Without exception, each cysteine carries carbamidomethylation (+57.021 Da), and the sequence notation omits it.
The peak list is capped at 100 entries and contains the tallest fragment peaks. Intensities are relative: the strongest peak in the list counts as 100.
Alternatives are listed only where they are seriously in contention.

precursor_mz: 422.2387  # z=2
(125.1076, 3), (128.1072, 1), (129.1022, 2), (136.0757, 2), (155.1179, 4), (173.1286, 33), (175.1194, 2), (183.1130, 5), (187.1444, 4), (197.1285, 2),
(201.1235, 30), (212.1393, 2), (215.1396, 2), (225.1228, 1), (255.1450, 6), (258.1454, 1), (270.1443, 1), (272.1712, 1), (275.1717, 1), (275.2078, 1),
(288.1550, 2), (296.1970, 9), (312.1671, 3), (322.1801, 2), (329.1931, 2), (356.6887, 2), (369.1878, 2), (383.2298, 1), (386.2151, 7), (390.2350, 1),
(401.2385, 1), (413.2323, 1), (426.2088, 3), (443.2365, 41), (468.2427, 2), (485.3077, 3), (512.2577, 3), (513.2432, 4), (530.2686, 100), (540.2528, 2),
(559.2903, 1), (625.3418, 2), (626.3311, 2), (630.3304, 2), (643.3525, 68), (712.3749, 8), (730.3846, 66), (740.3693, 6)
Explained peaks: 173.1286 a2+, 175.1194 y1+, 183.1130 b2-H2O+, 201.1235 b2+, 255.1450 y2-NH3+, 258.1454 int LSG, 270.1443 int SLS-H2O, 272.1712 y2+, 288.1550 int SLS, 296.1970 b3-H2O+, 312.1671 y3-NH3+, 322.1801 y7++, 329.1931 y3+, 356.6887 y8-H2O++, 369.1878 y4-NH3+, 383.2298 b4-H2O+, 386.2151 y4+, 401.2385 b4+, 413.2323 precursor-H2O++, 426.2088 y5-NH3+, 443.2365 y5+, 512.2577 y6-H2O+, 513.2432 y6-NH3+, 530.2686 y6+, 625.3418 y7-H2O+, 626.3311 y7-NH3+, 643.3525 y7+, 712.3749 y8-H2O+, 730.3846 y8+
Sequence: LSLSGGGPR
Posterior probability: 99%
Mods: none | Elemental formula: C35H62N12O12 | Monoisotopic mass: 842.4610 Da | Mass error: +2.2 ppm | Share of listed intensity explained: 91% | Bonds covered: 8 of 8 | Taxon: Homo sapiens | Neutral mass: 842.463 Da

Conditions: The analysed material came from Homo sapiens. The experiment used HCD for fragmentation.